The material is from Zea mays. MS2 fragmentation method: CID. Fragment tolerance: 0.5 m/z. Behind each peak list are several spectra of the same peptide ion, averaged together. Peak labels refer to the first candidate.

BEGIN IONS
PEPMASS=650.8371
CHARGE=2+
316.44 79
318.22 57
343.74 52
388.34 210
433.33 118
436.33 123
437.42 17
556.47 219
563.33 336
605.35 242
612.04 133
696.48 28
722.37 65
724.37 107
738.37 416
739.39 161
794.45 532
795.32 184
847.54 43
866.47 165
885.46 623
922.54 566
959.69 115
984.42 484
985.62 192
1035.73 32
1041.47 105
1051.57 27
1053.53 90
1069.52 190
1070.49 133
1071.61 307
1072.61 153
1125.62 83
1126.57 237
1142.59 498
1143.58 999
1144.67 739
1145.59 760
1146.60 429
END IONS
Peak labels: 436.33 = y4, 738.37 = y7 +C[+57.0215]AA, 885.46 = y8 +F, 984.42 = y9 +V, 563.33 = b3 +[+229.1629]-SVF, 794.45 = b5 +C[+57.0215]A, 922.54 = b7 +AG, 1069.52 = b8 +F, 1126.57 = b9 +G, 847.54 = b6-H2O, 1051.57 = b8-H2O, 388.34 = a2, 437.42 = y4 isotope, 739.39 = y7 isotope, 795.32 = b5 isotope, 1070.49 = b8 isotope
Peptide call: [+229.1629]-SVFC[+57.0215]AAGFGR
Certainty: firm, 99%
Could also be: none found
Modified residues: a TMT 6/10/11-plex tag on the N-terminus and carbamidomethylation on C4; Explained intensity: 43%; Cleavages seen: 8 of 9; Order not shown by the fragments: C4-A5